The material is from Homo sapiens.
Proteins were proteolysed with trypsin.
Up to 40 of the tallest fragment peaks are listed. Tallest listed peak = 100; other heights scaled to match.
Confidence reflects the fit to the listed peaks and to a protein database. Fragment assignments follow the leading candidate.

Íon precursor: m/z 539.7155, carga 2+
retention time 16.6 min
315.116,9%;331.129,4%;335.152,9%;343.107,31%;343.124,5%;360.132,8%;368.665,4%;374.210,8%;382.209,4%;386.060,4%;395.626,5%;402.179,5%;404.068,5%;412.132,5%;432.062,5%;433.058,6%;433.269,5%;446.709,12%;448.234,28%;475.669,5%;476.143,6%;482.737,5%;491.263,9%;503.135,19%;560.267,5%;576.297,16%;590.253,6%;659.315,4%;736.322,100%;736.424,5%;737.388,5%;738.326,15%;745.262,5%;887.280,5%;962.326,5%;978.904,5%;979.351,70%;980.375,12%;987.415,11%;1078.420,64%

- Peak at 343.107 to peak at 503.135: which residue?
  The peaks are 160.028 apart, matching cysteine (C) with carbamidomethylation with residue mass 160.031.

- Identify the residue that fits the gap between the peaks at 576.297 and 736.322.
  gap=160.025; residue=cysteine (C) with carbamidomethylation; residue mass=160.031

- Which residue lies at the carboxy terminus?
  R = arginine.

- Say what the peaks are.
  335.152 y2; 448.234 y3; 576.297 y4; 736.322 y5; 368.665 y5(2+); 979.351 y6; 343.107 b2; 503.135 b3; 962.326 y6-NH3; 887.280 b6-NH3; 315.116 a2; 1078.420 precursor; 402.179 int(C[Carbamidomethyl]QI); 404.068 int(Y[Phospho]C[Carbamidomethyl])

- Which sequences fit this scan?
  VY[Phospho]C[Carbamidomethyl]QIC[Carbamidomethyl]R
ID confidence: very high